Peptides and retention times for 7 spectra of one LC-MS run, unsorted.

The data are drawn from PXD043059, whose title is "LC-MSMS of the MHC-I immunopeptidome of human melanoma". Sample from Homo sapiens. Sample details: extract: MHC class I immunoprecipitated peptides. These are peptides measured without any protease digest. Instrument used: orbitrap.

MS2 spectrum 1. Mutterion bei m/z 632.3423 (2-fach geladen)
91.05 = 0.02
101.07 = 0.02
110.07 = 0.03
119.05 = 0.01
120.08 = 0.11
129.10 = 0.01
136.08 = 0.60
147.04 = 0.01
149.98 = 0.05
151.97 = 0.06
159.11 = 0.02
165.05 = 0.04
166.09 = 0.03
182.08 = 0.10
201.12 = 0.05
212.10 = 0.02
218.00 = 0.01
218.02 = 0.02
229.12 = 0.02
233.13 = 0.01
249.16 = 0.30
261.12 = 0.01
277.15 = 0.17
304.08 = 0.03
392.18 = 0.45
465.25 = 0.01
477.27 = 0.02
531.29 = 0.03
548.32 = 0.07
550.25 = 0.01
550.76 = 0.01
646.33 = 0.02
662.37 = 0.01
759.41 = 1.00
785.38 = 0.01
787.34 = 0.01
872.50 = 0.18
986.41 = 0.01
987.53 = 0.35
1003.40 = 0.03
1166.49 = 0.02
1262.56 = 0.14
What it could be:
1) YLDIPNPRYL: very high, 99%
Assigned peaks: {"imm. Y": 136.08, "internal LD-CO": 201.12, "internal PN": 212.10, "internal LD": 229.12, "a2": 249.16, "b2": 277.15, "b3": 392.18, "internal PNPR": 465.25, "y4-NH3": 531.29, "y4": 548.32, "y5": 662.37, "y6": 759.41, "y7": 872.50, "y8": 987.53}
Eluted at 89.5 min

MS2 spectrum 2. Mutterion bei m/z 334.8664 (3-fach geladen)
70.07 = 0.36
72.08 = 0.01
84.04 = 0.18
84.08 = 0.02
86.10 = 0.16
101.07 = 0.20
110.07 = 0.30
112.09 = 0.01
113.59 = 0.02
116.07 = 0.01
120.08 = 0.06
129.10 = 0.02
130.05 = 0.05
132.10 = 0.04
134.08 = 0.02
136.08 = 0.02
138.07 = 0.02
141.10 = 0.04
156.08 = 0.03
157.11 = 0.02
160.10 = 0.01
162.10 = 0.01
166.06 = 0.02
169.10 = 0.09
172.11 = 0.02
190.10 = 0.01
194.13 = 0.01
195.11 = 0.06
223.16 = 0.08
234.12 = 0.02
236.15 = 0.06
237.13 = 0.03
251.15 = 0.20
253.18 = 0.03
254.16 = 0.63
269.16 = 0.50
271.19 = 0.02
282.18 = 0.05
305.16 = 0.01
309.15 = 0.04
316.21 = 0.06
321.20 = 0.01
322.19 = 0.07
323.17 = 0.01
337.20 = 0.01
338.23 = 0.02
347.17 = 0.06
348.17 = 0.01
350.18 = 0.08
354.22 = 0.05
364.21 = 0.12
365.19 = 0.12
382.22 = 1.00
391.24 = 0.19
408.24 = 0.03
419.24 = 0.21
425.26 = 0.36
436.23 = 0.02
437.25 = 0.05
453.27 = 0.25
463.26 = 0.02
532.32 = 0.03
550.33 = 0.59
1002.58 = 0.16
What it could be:
1) RPQAPALHL: very high, 98%
Assigned peaks: {"imm. P": 70.07, "imm. Q-NH3": 84.04, "imm. L/I": 86.10, "imm. Q": 101.07, "imm. H": 110.07, "imm. R-NH3": 112.09, "y1": 132.10, "internal AP-CO": 141.10, "internal AP": 169.10, "b2-H2O": 236.15, "b2-NH3": 237.13, "y2-H2O": 251.15, "b2": 254.16, "y2": 269.16, "internal PAL": 282.18, "internal ALH": 322.19, "a3": 354.22, "b3-H2O": 364.21, "b3-NH3": 365.19, "b3": 382.22, "internal PALH": 419.24, "b4-NH3": 436.23, "y5": 550.33, "precursor": 1002.58}
Eluted at 57.0 min

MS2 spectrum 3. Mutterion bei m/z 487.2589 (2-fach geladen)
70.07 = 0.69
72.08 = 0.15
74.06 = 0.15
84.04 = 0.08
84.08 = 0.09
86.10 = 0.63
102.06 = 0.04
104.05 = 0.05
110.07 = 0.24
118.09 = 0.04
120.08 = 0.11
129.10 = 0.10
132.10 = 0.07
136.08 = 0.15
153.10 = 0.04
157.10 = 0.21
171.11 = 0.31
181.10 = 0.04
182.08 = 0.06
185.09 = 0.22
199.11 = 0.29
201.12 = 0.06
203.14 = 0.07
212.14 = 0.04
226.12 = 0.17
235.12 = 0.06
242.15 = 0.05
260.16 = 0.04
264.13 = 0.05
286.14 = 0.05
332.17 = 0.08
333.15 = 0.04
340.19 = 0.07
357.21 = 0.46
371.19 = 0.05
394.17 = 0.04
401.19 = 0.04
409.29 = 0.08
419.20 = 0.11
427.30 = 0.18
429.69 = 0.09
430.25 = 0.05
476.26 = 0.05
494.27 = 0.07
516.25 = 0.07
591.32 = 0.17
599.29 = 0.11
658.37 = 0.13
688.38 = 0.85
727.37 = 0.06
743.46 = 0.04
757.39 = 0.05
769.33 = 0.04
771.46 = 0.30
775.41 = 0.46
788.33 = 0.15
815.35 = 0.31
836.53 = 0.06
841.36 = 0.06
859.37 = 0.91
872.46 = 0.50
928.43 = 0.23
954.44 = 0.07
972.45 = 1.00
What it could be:
1) TPSPPHPQL: very high, 99%
Assigned peaks: {"imm. P": 70.07, "a1": 74.06, "imm. Q-NH3": 84.04, "imm. L/I": 86.10, "imm. H": 110.07, "y1": 132.10, "internal PS-CO": 157.10, "a2": 171.11, "b2-H2O": 181.10, "internal PS": 185.09, "b2": 199.11, "internal PQ": 226.12, "internal PH": 235.12, "y2-H2O": 242.15, "y2": 260.16, "b3": 286.14, "internal PPH": 332.17, "y3-NH3": 340.19, "y3": 357.21, "internal SPPH": 419.20, "y4-H2O": 476.26, "y4": 494.27, "internal PSPPH": 516.25, "y5": 591.32, "b6-H2O": 599.29, "y6": 688.38, "y7-H2O": 757.39, "y7": 775.41, "y8": 872.46}
Eluted at 55.2 min

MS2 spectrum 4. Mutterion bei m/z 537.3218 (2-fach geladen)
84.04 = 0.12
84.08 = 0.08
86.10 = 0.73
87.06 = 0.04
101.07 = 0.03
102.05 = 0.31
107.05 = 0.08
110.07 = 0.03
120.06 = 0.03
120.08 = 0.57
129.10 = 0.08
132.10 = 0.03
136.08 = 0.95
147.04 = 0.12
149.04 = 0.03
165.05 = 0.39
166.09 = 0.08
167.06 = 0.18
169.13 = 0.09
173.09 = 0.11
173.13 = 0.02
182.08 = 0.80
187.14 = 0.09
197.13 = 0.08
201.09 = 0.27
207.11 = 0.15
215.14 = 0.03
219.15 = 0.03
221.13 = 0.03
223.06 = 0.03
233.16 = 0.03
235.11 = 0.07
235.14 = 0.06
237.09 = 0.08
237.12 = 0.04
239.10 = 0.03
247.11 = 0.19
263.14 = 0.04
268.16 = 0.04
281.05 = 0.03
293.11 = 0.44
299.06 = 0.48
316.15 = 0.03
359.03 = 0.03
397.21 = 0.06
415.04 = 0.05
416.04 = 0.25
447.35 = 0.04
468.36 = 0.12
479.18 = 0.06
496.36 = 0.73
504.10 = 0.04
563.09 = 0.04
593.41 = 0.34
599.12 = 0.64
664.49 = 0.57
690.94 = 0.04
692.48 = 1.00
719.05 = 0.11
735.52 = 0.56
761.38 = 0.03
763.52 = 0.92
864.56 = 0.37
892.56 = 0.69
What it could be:
1) RLLLPVAEY: very high, 99%
Assigned peaks: {"imm. L/I": 86.10, "imm. E": 102.05, "imm. Y": 136.08, "internal PV-CO": 169.13, "internal AE-CO": 173.09, "y1": 182.08, "internal PV": 197.13, "internal AE": 201.09, "internal PVA": 268.16, "y2-H2O": 293.11, "internal PVAE": 397.21, "a4": 468.36, "b4": 496.36, "b5": 593.41, "a6": 664.49, "b6": 692.48, "a7": 735.52, "b7": 763.52, "a8": 864.56, "b8": 892.56}
Eluted at 87.9 min

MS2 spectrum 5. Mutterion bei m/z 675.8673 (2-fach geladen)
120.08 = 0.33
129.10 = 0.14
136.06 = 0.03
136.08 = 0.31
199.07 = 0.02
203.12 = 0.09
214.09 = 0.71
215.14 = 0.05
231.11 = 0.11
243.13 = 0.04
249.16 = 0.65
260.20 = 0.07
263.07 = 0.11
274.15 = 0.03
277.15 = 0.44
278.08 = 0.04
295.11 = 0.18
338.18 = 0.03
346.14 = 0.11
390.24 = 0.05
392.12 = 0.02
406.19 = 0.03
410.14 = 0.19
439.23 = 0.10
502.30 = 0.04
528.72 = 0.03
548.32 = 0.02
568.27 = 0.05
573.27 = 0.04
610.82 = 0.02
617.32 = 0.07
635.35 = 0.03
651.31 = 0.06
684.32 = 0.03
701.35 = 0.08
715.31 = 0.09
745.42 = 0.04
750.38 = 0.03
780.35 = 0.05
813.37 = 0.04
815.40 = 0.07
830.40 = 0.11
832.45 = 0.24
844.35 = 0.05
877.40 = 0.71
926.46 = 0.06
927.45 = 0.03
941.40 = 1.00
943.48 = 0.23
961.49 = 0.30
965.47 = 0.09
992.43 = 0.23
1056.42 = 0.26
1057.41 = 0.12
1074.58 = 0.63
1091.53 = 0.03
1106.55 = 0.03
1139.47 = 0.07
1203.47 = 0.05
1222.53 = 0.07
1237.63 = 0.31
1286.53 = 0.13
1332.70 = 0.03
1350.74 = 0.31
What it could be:
1) IYLESKDNQKL: very high, 99%
Assigned peaks: {"imm. Y": 136.08, "a2": 249.16, "y2": 260.20, "b2": 277.15, "b3": 390.24, "internal YLE": 406.19, "y4": 502.30, "y10-NH3 2+": 610.82, "y5": 617.32, "y6": 745.42, "y7": 832.45, "y8-H2O": 943.48, "y8": 961.49, "y9": 1074.58, "b9": 1091.53, "y10": 1237.63}
Eluted at 49.0 min

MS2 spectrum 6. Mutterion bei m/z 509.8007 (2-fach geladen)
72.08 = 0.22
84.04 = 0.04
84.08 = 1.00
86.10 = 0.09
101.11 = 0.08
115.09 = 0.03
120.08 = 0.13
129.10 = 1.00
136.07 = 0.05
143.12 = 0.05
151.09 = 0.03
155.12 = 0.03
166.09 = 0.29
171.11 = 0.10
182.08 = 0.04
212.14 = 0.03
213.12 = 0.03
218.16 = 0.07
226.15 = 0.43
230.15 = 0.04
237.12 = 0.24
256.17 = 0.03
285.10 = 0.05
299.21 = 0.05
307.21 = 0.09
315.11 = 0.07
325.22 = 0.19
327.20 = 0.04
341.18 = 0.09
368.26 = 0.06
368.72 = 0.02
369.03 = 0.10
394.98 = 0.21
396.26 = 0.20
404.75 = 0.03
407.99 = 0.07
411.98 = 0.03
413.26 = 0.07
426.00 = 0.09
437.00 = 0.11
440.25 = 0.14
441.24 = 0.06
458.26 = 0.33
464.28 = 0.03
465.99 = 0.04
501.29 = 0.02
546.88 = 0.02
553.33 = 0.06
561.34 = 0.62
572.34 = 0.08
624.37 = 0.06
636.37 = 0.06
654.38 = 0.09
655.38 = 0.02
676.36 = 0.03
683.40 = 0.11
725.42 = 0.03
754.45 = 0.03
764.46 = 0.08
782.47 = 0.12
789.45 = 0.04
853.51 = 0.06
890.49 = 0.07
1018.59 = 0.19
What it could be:
1) KTIDPKVAF: very high, 99%
Assigned peaks: {"imm. V": 72.08, "imm. K-NH3": 84.08, "imm. L/I": 86.10, "a1": 101.11, "imm. F": 120.08, "y1": 166.09, "b2-H2O": 212.14, "b2-NH3": 213.12, "b2": 230.15, "y2": 237.12, "internal KVA": 299.21, "b3-H2O": 325.22, "internal DPK": 341.18, "internal PKVA": 396.26, "b4-H2O": 440.25, "b4-NH3": 441.24, "b4": 458.26, "y4": 464.28, "precursor-NH3 2+": 501.29, "y5": 561.34, "y6": 676.36, "b6": 683.40, "b7-H2O": 764.46, "b7": 782.47, "y7": 789.45, "b8": 853.51, "y8": 890.49, "precursor": 1018.59}
Eluted at 56.9 min

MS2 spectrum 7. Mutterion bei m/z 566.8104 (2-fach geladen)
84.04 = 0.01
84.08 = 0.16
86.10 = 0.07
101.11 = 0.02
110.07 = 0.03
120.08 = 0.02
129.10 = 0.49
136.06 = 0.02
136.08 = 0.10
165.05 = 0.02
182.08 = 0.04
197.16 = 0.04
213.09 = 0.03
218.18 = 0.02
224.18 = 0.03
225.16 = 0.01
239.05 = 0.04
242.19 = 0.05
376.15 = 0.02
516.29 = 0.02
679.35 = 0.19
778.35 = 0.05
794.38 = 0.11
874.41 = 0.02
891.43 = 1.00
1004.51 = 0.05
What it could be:
1) KLPDYNNRL: very high, 99%
Assigned peaks: {"imm. K-NH3": 84.08, "imm. L/I": 86.10, "a1": 101.11, "imm. Y": 136.08, "internal PD": 213.09, "b2-H2O": 224.18, "b2-NH3": 225.16, "b2": 242.19, "internal PDY": 376.15, "y4": 516.29, "y5": 679.35, "y6": 794.38, "y7-NH3": 874.41, "y7": 891.43, "y8": 1004.51}
Eluted at 49.3 min